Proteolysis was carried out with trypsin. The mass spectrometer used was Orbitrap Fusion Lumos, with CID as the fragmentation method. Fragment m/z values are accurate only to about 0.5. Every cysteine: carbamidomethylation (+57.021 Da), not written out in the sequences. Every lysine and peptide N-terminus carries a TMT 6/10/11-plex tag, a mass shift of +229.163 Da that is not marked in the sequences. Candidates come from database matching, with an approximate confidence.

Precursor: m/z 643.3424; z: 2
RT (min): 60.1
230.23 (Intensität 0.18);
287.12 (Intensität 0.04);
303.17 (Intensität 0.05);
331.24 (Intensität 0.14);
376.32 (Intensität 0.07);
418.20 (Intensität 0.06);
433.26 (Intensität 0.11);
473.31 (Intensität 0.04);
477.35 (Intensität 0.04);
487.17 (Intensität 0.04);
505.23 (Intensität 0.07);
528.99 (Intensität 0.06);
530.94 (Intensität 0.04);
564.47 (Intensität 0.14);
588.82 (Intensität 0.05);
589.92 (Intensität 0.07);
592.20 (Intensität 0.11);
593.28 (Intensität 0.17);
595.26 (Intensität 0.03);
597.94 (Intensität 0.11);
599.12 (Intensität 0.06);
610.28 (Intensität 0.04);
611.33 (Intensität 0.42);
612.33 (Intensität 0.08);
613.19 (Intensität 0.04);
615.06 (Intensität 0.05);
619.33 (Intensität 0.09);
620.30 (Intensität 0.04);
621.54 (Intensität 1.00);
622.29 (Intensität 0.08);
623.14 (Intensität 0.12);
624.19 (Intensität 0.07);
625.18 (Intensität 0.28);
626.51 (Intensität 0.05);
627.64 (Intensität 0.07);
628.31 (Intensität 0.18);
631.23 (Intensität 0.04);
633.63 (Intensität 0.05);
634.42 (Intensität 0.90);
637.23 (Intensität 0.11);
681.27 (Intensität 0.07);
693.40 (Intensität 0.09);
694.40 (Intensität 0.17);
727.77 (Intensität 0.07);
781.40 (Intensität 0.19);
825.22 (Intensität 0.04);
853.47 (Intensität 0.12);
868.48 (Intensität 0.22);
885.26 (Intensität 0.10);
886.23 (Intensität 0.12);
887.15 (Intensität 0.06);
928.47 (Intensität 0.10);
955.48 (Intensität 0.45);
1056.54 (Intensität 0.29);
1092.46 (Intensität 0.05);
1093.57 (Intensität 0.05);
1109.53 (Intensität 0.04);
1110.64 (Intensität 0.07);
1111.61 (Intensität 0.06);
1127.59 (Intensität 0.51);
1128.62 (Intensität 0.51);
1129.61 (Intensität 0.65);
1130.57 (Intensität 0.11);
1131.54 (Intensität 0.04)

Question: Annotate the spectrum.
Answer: 634.42 = prec-H2O²⁺ | 955.48 = y7 | 868.48 = y6 | 781.40 = y5 | 593.28 = y3 | 694.40 = y4 | 331.24 = b1 | 853.47 = b6 | 433.26 = y2 | 592.20 = b4 | 693.40 = b5 | 376.32 = y1 | 505.23 = b3 | 418.20 = b2 | 303.17 = a1 | 477.35 = a3

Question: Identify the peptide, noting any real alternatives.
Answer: TSSSTCGK - 99%